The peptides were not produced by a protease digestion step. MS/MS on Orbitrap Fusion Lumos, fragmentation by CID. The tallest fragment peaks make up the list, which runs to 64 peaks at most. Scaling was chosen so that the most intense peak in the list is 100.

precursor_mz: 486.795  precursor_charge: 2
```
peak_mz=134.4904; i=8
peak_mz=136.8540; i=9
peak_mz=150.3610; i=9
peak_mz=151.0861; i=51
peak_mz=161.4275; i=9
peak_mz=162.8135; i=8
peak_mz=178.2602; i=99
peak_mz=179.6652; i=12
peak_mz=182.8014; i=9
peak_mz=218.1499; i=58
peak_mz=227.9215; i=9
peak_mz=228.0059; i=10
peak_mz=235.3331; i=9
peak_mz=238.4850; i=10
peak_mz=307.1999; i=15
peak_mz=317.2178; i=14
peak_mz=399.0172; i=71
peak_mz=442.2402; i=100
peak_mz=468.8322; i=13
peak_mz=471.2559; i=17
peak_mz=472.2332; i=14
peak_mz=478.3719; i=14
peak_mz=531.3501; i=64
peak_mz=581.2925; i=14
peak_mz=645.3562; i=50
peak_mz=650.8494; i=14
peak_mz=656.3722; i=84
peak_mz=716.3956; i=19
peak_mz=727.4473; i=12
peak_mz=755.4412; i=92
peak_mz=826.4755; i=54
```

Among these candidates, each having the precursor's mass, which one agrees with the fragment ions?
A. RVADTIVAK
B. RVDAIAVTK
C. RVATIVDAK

The answer is A.

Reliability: 99%
Fragment matches: [(442.2402, "b4"), (755.4412, "b7"), (656.3722, "b6"), (531.3501, "y5"), (218.1499, "y2"), (826.4755, "b8"), (317.2178, "y3"), (727.4473, "a7")]